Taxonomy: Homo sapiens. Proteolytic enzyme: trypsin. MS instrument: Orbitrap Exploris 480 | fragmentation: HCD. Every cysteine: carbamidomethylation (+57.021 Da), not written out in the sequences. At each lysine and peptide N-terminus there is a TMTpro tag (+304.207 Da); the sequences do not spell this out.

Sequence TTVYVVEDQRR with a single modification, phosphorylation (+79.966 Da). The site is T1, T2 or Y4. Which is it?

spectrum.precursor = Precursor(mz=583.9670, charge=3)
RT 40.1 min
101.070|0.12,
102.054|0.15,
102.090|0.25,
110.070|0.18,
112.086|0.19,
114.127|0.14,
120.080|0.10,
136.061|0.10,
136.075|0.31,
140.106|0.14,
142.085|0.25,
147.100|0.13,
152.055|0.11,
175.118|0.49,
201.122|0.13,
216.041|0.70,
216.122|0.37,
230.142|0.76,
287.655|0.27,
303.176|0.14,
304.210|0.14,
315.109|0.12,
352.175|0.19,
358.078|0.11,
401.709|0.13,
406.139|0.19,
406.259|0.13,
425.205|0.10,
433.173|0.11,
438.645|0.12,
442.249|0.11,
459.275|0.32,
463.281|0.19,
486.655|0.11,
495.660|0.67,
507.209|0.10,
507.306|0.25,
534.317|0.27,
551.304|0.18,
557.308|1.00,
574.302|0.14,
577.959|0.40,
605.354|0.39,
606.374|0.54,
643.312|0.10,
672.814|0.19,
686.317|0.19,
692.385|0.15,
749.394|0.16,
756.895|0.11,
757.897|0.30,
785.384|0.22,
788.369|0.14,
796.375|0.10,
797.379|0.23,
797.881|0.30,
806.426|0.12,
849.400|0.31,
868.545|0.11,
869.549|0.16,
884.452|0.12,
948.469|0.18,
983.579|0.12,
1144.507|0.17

The modification lies on Y4, hence TTVY(+79.97)VVEDQRR. Ion(s) b2+ at 507.306, b3+ at 606.374 and y8+ at 1144.507: match for Y4, no match for T2. b2+ at 507.306, b3+ at 606.374 and y10++ at 672.814 can be matched with the modification on Y4, but not with it on T1.

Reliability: 99%
Assignments:
101.07	immonium Q
102.05	immonium E
112.09	immonium R-NH3
136.08	immonium Y
175.12	y1+
216.04	immonium Y(ph)
230.14	y3++
287.66	y4++
352.18	y5++
401.71	y6++
406.26	b1+
442.25	y3-NH3+
459.28	y3+
507.31	b2+
551.30	prec-H3PO4+++
574.30	y4+
577.96	prec-H2O+++
606.37	b3+
672.81	y10++
686.32	y5-NH3+
785.38	y6-NH3+
849.40	b4+
884.45	y7-NH3+
948.47	b5+
1144.51	y8+